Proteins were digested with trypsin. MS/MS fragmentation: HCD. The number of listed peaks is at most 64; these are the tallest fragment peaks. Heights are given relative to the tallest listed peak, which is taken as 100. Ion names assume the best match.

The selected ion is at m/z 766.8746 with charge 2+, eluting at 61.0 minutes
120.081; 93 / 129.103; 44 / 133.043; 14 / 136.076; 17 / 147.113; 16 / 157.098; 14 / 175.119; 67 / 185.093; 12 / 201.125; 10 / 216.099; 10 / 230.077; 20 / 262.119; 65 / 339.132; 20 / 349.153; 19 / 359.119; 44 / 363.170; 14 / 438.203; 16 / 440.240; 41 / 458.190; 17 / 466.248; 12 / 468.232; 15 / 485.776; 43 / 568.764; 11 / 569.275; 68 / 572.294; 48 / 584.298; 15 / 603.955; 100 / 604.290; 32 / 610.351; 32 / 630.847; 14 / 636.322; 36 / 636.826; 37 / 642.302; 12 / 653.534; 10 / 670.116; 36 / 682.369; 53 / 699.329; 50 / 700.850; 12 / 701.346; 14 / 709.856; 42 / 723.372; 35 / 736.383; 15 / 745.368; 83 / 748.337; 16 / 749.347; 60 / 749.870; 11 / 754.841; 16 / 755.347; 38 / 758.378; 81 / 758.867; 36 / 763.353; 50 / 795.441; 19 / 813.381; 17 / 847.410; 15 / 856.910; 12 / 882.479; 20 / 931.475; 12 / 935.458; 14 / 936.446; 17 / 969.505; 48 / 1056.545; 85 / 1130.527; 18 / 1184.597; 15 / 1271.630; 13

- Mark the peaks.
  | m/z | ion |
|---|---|
| 175.12 | y1+ +R |
| 440.24 | y3+ +HQ |
| 569.28 | y4+ +E |
| 682.37 | y5+ +I |
| 795.44 | y6+ +L |
| 882.48 | y7+ +S |
| 969.51 | y8+ +S |
| 1056.55 | y9+ +S |
| 1184.60 | y10+ +Q |
| 1271.63 | y11+ +S |
| 636.32 | y11++ |
| 709.86 | y12++ +F |
| 262.12 | b2+ +[Carbamyl]-AF |
| 349.15 | b3+ +S |
| 584.30 | y10-NH3++ |
| 700.85 | y12-H2O++ |
| 701.35 | y12-NH3++ |
| 758.38 | p-NH3++ |
| 201.13 | int(SL) |
| 216.10 | int(SQ) |
| 363.17 | int(FSQ) |
| 120.08 | immonium F |
| 636.83 | y11++ M+1 |

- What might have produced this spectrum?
  [Carbamyl]-AFSQSSSLIEHQR
Estimated confidence: firm
Not ruled out: none found